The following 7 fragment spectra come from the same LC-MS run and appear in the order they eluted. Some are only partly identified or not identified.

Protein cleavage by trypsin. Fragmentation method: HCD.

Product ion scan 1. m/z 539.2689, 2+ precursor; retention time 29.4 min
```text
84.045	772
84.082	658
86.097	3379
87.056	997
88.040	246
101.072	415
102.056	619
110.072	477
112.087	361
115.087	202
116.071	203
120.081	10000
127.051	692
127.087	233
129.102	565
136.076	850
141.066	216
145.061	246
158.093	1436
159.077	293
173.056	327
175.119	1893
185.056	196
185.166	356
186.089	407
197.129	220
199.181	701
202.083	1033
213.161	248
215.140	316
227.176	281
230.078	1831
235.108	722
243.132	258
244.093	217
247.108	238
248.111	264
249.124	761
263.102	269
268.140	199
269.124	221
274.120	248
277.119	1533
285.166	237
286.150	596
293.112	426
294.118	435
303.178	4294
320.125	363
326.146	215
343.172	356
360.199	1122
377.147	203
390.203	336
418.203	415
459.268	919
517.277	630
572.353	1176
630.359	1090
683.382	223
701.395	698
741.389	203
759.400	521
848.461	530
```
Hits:
1) (cam)-GDFELVGQR (55%)
2) GD(cam)FELVGQR (15%)
3) something else (30%)
The site of the modification is ambiguous.
Annotation (best match):
```text
84.045	772 [imm E-H2O]
84.082	658 [?]
86.097	3379 [imm L/I]
87.056	997 [a1]
88.040	246 [imm D]
101.072	415 [imm Q]
102.056	619 [imm E]
110.072	477 [?]
112.087	361 [imm R-NH3]
115.087	202 [?]
116.071	203 [?]
120.081	10000 [imm F]
127.051	692 [?]
127.087	233 [?]
129.102	565 [?]
136.076	850 [?]
141.066	216 [?]
145.061	246 [?]
158.093	1436 [y1-NH3]
159.077	293 [?]
173.056	327 [?]
175.119	1893 [y1]
185.056	196 [?]
185.166	356 [internal-LV-CO]
186.089	407 [internal-GQ]
197.129	220 [?]
199.181	701 [?]
202.083	1033 [a2]
213.161	248 [internal-LV]
215.140	316 [internal-EL-CO]
227.176	281 [?]
230.078	1831 [b2]
235.108	722 [internal-DF-CO]
243.132	258 [internal-EL]
244.093	217 [?]
247.108	238 [?]
248.111	264 [?]
249.124	761 [internal-FE-CO]
263.102	269 [internal-DF]
268.140	199 [?]
269.124	221 [?]
274.120	248 [?]
277.119	1533 [internal-FE]
285.166	237 [y2-H2O]
286.150	596 [y2-NH3]
293.112	426 [?]
294.118	435 [?]
303.178	4294 [y2]
320.125	363 [?]
326.146	215 [?]
343.172	356 [y3-NH3]
360.199	1122 [y3]
377.147	203 [b3]
390.203	336 [internal-FEL]
418.203	415 [?]
459.268	919 [y4]
517.277	630 [?]
572.353	1176 [y5]
630.359	1090 [?]
683.382	223 [y6-H2O]
701.395	698 [y6]
741.389	203 [?]
759.400	521 [?]
848.461	530 [y7]
```

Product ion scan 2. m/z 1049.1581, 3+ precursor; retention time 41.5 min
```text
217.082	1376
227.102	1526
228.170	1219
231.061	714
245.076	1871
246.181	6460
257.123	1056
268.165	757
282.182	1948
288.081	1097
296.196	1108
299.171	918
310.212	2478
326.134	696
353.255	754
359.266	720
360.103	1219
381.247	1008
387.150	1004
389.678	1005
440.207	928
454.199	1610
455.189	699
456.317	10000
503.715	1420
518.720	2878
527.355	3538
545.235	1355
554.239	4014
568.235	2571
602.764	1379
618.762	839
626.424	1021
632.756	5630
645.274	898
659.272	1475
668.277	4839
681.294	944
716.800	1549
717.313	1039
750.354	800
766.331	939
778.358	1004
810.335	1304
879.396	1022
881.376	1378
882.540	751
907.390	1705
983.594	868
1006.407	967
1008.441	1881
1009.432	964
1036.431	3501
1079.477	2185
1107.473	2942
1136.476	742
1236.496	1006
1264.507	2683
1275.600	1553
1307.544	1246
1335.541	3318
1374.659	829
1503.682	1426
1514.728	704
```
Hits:
1) (carb)-ADPEHREEEEAPVVGDDEDTGAQVAPIVK (25%)
2) something else (75%)
Annotation:
```text
217.082	1376 [?]
227.102	1526 [?]
228.170	1219 [y2-H2O]
231.061	714 [?]
245.076	1871 [?]
246.181	6460 [y2]
257.123	1056 [internal-GAQ]
268.165	757 [internal-APV]
282.182	1948 [internal-API]
288.081	1097 [internal-GDD]
296.196	1108 [internal-PVV]
299.171	918 [internal-AQV]
310.212	2478 [internal-PIV]
326.134	696 [?]
353.255	754 [?]
359.266	720 [y3]
360.103	1219 [internal-DDE]
381.247	1008 [internal-VAPI]
387.150	1004 [internal-VGDD]
389.678	1005 [?]
440.207	928 [?]
454.199	1610 [?]
455.189	699 [?]
456.317	10000 [y4]
503.715	1420 [?]
518.720	2878 [?]
527.355	3538 [y5]
545.235	1355 [?]
554.239	4014 [?]
568.235	2571 [?]
602.764	1379 [?]
618.762	839 [?]
626.424	1021 [y6]
632.756	5630 [?]
645.274	898 [?]
659.272	1475 [?]
668.277	4839 [?]
681.294	944 [?]
716.800	1549 [?]
717.313	1039 [?]
750.354	800 [?]
766.331	939 [?]
778.358	1004 [?]
810.335	1304 [?]
879.396	1022 [?]
881.376	1378 [?]
882.540	751 [y9]
907.390	1705 [?]
983.594	868 [y10]
1006.407	967 [?]
1008.441	1881 [?]
1009.432	964 [?]
1036.431	3501 [?]
1079.477	2185 [?]
1107.473	2942 [?]
1136.476	742 [?]
1236.496	1006 [?]
1264.507	2683 [?]
1275.600	1553 [?]
1307.544	1246 [?]
1335.541	3318 [?]
1374.659	829 [?]
1503.682	1426 [?]
1514.728	704 [y15]
```

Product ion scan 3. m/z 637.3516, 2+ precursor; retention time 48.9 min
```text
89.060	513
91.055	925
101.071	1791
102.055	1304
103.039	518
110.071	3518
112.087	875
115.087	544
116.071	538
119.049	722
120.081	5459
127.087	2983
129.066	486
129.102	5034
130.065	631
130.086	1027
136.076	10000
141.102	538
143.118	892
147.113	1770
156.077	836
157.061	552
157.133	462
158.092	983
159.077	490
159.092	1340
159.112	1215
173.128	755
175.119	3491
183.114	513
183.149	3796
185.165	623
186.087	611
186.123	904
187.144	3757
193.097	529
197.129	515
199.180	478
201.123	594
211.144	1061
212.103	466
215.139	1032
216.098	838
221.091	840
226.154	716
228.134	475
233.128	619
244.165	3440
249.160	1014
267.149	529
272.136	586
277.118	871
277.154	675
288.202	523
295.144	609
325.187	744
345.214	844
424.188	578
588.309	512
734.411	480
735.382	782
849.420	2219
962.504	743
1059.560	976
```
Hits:
1) TLPINFLNE(cam)R (70%)
2) something else (30%)
Annotation:
```text
89.060	513 [?]
91.055	925 [?]
101.071	1791 [?]
102.055	1304 [?]
103.039	518 [?]
110.071	3518 [?]
112.087	875 [imm R-NH3]
115.087	544 [?]
116.071	538 [?]
119.049	722 [?]
120.081	5459 [imm F]
127.087	2983 [?]
129.066	486 [?]
129.102	5034 [?]
130.065	631 [?]
130.086	1027 [?]
136.076	10000 [?]
141.102	538 [?]
143.118	892 [?]
147.113	1770 [?]
156.077	836 [?]
157.061	552 [?]
157.133	462 [?]
158.092	983 [y1-NH3]
159.077	490 [?]
159.092	1340 [?]
159.112	1215 [?]
173.128	755 [?]
175.119	3491 [y1]
183.114	513 [?]
183.149	3796 [?]
185.165	623 [?]
186.087	611 [?]
186.123	904 [?]
187.144	3757 [a2]
193.097	529 [?]
197.129	515 [b2-H2O]
199.180	478 [?]
201.123	594 [?]
211.144	1061 [?]
212.103	466 [?]
215.139	1032 [b2]
216.098	838 [?]
221.091	840 [?]
226.154	716 [?]
228.134	475 [?]
233.128	619 [?]
244.165	3440 [?]
249.160	1014 [?]
267.149	529 [?]
272.136	586 [?]
277.118	871 [?]
277.154	675 [?]
288.202	523 [?]
295.144	609 [?]
325.187	744 [internal-PIN]
345.214	844 [?]
424.188	578 [?]
588.309	512 [y4]
734.411	480 [?]
735.382	782 [y5]
849.420	2219 [y6]
962.504	743 [y7]
1059.560	976 [y8]
```

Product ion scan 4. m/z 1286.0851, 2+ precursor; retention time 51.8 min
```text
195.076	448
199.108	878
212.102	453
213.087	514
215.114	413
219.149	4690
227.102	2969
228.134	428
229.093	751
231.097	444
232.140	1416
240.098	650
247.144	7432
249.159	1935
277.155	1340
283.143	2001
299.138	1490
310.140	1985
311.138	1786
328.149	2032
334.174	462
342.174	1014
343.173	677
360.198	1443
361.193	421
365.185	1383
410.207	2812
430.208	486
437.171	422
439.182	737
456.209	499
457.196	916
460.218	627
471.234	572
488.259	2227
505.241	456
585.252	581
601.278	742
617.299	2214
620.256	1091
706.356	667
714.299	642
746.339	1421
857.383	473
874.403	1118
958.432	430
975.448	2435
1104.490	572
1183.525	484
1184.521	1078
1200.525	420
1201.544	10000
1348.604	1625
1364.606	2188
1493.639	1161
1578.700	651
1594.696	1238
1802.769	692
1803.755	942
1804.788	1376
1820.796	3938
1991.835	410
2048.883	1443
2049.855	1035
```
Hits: not identified

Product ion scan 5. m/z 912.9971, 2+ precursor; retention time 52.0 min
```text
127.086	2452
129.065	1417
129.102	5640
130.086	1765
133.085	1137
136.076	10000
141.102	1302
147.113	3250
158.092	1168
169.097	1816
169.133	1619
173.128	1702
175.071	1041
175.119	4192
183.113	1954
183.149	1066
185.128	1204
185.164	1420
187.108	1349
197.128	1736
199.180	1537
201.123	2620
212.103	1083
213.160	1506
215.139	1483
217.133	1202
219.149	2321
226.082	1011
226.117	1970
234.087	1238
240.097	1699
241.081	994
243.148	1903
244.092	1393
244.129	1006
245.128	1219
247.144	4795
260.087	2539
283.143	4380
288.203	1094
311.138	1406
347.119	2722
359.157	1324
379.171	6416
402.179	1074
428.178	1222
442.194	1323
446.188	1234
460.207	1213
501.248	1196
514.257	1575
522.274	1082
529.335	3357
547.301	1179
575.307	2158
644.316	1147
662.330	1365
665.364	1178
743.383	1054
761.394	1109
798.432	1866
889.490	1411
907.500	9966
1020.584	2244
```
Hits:
1) LSSGDVFVIPAGH(ox)PVSVK (30%)
2) LSSGDVFVIP(ox)AGHPVSVK (10%)
3) something else (60%)
The site of the modification is ambiguous.
Annotation (best match):
```text
127.086	2452 [?]
129.065	1417 [?]
129.102	5640 [y1-H2O]
130.086	1765 [y1-NH3]
133.085	1137 [?]
136.076	10000 [?]
141.102	1302 [?]
147.113	3250 [y1]
158.092	1168 [?]
169.097	1816 [?]
169.133	1619 [?]
173.128	1702 [a2]
175.071	1041 [?]
175.119	4192 [?]
183.113	1954 [b2-H2O]
183.149	1066 [?]
185.128	1204 [?]
185.164	1420 [?]
187.108	1349 [?]
197.128	1736 [?]
199.180	1537 [?]
201.123	2620 [b2]
212.103	1083 [?]
213.160	1506 [?]
215.139	1483 [?]
217.133	1202 [?]
219.149	2321 [?]
226.082	1011 [?]
226.117	1970 [internal-PAG]
234.087	1238 [?]
240.097	1699 [?]
241.081	994 [?]
243.148	1903 [?]
244.092	1393 [?]
244.129	1006 [?]
245.128	1219 [?]
247.144	4795 [?]
260.087	2539 [internal-SGD]
283.143	4380 [?]
288.203	1094 [?]
311.138	1406 [?]
347.119	2722 [internal-SSGD]
359.157	1324 [internal-SGDV]
379.171	6416 [internal-PAGH(ox)]
402.179	1074 [?]
428.178	1222 [?]
442.194	1323 [b5-H2O]
446.188	1234 [?]
460.207	1213 [b5]
501.248	1196 [?]
514.257	1575 [?]
522.274	1082 [?]
529.335	3357 [y5]
547.301	1179 [?]
575.307	2158 [?]
644.316	1147 [?]
662.330	1365 [?]
665.364	1178 [y6-NH3]
743.383	1054 [?]
761.394	1109 [?]
798.432	1866 [?]
889.490	1411 [y9-H2O]
907.500	9966 [y9]
1020.584	2244 [y10]
```

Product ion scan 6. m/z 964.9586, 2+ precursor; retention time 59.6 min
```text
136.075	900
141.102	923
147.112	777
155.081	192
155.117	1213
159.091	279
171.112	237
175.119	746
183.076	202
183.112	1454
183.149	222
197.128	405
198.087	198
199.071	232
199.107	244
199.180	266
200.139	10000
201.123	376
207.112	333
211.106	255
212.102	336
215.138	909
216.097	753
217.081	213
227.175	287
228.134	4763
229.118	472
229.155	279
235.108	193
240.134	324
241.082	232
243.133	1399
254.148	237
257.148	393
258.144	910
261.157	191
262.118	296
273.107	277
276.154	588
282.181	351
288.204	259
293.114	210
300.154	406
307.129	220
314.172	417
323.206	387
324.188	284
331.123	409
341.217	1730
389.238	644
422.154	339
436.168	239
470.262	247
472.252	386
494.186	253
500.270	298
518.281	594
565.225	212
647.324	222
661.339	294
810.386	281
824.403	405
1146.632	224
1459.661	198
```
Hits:
1) NILEASFNTDYE(me)EIEK (65%)
2) NILEASFNTD(me)YEEIEK (15%)
3) something else (20%)
The site of the modification is ambiguous.
Annotation (best match):
```text
136.075	900 [imm Y]
141.102	923 [?]
147.112	777 [y1]
155.081	192 [?]
155.117	1213 [?]
159.091	279 [?]
171.112	237 [?]
175.119	746 [?]
183.076	202 [?]
183.112	1454 [?]
183.149	222 [?]
197.128	405 [?]
198.087	198 [internal-NT-H2O]
199.071	232 [internal-TD-H2O]
199.107	244 [?]
199.180	266 [internal-IL-CO]
200.139	10000 [a2]
201.123	376 [?]
207.112	333 [internal-SF-CO]
211.106	255 [b2-NH3]
212.102	336 [?]
215.138	909 [internal-LE-CO]
216.097	753 [internal-NT]
217.081	213 [internal-TD]
227.175	287 [internal-IL]
228.134	4763 [b2]
229.118	472 [?]
229.155	279 [?]
235.108	193 [internal-SF]
240.134	324 [?]
241.082	232 [?]
243.133	1399 [internal-LE]
254.148	237 [?]
257.148	393 [?]
258.144	910 [y2-H2O]
261.157	191 [?]
262.118	296 [internal-FN]
273.107	277 [internal-E(me)E]
276.154	588 [y2]
282.181	351 [?]
288.204	259 [?]
293.114	210 [?]
300.154	406 [?]
307.129	220 [internal-YE(me)]
314.172	417 [internal-LEA]
323.206	387 [b3-H2O]
324.188	284 [b3-NH3]
331.123	409 [internal-NTD]
341.217	1730 [b3]
389.238	644 [y3]
422.154	339 [internal-DYE(me)]
436.168	239 [internal-YE(me)E]
470.262	247 [b4]
472.252	386 [?]
494.186	253 [internal-NTDY]
500.270	298 [y4-H2O]
518.281	594 [y4]
565.225	212 [?]
647.324	222 [?]
661.339	294 [y5]
810.386	281 [?]
824.403	405 [y6]
1146.632	224 [?]
1459.661	198 [y12]
```

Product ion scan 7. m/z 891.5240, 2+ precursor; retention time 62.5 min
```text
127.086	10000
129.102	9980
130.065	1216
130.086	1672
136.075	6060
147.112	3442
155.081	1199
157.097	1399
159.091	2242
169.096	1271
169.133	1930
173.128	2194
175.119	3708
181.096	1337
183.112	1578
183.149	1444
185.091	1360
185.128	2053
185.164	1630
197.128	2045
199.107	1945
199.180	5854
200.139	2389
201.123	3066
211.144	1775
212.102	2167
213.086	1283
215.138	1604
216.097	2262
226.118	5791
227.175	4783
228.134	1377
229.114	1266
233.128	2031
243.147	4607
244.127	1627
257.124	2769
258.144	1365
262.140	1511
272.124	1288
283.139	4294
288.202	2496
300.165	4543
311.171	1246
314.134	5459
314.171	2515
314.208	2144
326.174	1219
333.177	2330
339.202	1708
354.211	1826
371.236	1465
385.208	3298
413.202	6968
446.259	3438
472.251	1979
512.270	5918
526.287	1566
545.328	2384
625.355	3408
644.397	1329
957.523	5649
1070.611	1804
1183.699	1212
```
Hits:
1) AK(carb)GVSLLLPTDVVIADK (90%)
Annotation:
```text
127.086	10000 [?]
129.102	9980 [y1-H2O]
130.065	1216 [?]
130.086	1672 [y1-NH3]
136.075	6060 [?]
147.112	3442 [y1]
155.081	1199 [?]
157.097	1399 [?]
159.091	2242 [?]
169.096	1271 [?]
169.133	1930 [?]
173.128	2194 [?]
175.119	3708 [?]
181.096	1337 [?]
183.112	1578 [?]
183.149	1444 [?]
185.091	1360 [?]
185.128	2053 [?]
185.164	1630 [?]
197.128	2045 [?]
199.107	1945 [?]
199.180	5854 [?]
200.139	2389 [?]
201.123	3066 [?]
211.144	1775 [?]
212.102	2167 [?]
213.086	1283 [?]
215.138	1604 [?]
216.097	2262 [?]
226.118	5791 [b2-NH3]
227.175	4783 [?]
228.134	1377 [?]
229.114	1266 [?]
233.128	2031 [?]
243.147	4607 [b2]
244.127	1627 [y2-H2O]
257.124	2769 [?]
258.144	1365 [?]
262.140	1511 [y2]
272.124	1288 [?]
283.139	4294 [b3-NH3]
288.202	2496 [?]
300.165	4543 [b3]
311.171	1246 [?]
314.134	5459 [internal-PTD]
314.171	2515 [internal-DVV]
314.208	2144 [internal-SLL]
326.174	1219 [?]
333.177	2330 [y3]
339.202	1708 [?]
354.211	1826 [?]
371.236	1465 [?]
385.208	3298 [?]
413.202	6968 [internal-PTDV]
446.259	3438 [y4]
472.251	1979 [?]
512.270	5918 [internal-PTDVV]
526.287	1566 [?]
545.328	2384 [y5]
625.355	3408 [internal-PTDVVI]
644.397	1329 [y6]
957.523	5649 [y9]
1070.611	1804 [y10]
1183.699	1212 [y11]
```